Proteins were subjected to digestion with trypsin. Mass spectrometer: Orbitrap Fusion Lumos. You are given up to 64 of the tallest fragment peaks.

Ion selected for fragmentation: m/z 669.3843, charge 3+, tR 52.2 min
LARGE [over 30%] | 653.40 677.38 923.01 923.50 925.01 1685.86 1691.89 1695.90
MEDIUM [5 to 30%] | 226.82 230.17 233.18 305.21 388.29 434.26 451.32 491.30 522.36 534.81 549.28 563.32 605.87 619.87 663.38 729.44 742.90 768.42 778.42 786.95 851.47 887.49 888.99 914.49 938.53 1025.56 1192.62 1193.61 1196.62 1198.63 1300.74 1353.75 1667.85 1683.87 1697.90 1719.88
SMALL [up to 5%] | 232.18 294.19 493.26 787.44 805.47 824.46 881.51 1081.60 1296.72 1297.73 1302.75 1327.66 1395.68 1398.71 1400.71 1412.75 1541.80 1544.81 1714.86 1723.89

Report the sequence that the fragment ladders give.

The precursor is at m/z 669.3843, its charge is 3+, and its neutral mass is 2005.131 Da.

The y series is read from the C-terminus and starts from water plus a proton (19.018):
y1 451.32: +432.30 = K(+304.21)
y2 522.36: +71.04 = A
y3 653.40: +131.04 = M
y4 768.42: +115.02 = D
y5 881.51: +113.09 = L/I
y6 938.53: +57.02 = G
y7 1025.56: +87.03 = S
Last y ion to whole peptide (MH+): 980.58 = residues not identified by this step

b ions in order from the N-terminus, measured from a proton (1.007):
b1 434.26: +433.25 = E with the terminal +304.21
b2 549.28: +115.02 = D
b(n) 1353.75: +804.47 = residues not identified by this step
From the final b ion to the full peptide (MH+, water subtracted): 634.38 = residues not identified by this step

b 549.28 plus y 1025.56 differs from the neutral mass plus two protons by 432.31 = K(+304.21)

matched_peptide = [TMTpro]-EDK[TMTpro]SGIDMAK[TMTpro]; calculated_mass = 2005.134 Da. Note that the steps do not separate L from I.

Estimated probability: 99%
Peak assignments:
intact tag	305.21
b1	434.26
y1	451.32
b3^2	491.30
y2	522.36
b4^2	534.81
b2	549.28
b5^2	563.32
b6^2	619.87
y3	653.40
p-18^3	663.38
b7^2	677.38
y8^2	729.44
b8^2	742.90
y4	768.42
b9^2	778.42
y9^2	786.95
y5	881.51
y6	938.53
y7	1025.56
b7	1353.75